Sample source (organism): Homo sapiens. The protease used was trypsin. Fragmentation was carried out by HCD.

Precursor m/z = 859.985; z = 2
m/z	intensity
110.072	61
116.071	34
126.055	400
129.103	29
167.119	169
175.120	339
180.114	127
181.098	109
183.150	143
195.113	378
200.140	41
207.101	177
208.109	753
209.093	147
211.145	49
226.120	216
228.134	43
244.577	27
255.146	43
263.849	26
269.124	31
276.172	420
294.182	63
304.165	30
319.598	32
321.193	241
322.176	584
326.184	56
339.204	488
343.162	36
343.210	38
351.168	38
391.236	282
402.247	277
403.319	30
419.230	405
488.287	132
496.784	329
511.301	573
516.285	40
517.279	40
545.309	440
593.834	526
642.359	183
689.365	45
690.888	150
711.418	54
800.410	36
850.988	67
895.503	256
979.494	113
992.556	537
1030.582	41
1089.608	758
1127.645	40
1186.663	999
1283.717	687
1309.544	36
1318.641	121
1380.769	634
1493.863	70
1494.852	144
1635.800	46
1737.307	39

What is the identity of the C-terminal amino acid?
Arginine (R).

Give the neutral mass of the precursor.
Using (m/z − 1.00728) × 2, the mass is 1717.955 Da.

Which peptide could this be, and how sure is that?
QPLPPPPPPSSIPAPAR 0.99

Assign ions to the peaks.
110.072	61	?
116.071	34	?
126.055	400	?
129.103	29	?
167.119	169	int(PP-28)
175.120	339	y1
180.114	127	?
181.098	109	?
183.150	143	int(PL-28)
195.113	378	int(PP)
200.140	41	?
207.101	177	?
208.109	753	b2-18
209.093	147	b2-17
211.145	49	int(PL)
226.120	216	b2
228.134	43	?
244.577	27	?
255.146	43	?
263.849	26	?
269.124	31	?
276.172	420	?
294.182	63	?
304.165	30	?
319.598	32	?
321.193	241	b3-18
322.176	584	b3-17
326.184	56	y3-17
339.204	488	b3
343.162	36	?
343.210	38	y3
351.168	38	?
391.236	282	?
402.247	277	?
403.319	30	?
419.230	405	b4-17
488.287	132	?
496.784	329	y10^2+
511.301	573	y5
516.285	40	b5-17
517.279	40	?
545.309	440	y11^2+
593.834	526	y12^2+
642.359	183	y13^2+
689.365	45	?
690.888	150	y14^2+
711.418	54	y7
800.410	36	?
850.988	67	precursor-18^2+
895.503	256	y9
979.494	113	?
992.556	537	y10
1030.582	41	?
1089.608	758	y11
1127.645	40	?
1186.663	999	y12
1283.717	687	y13
1309.544	36	?
1318.641	121	?
1380.769	634	y14
1493.863	70	y15
1494.852	144	?
1635.800	46	?
1737.307	39	?

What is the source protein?
CDK2-associated and cullin domain-containing protein 1 (CACUL1, Q86Y37), residues 34 to 50.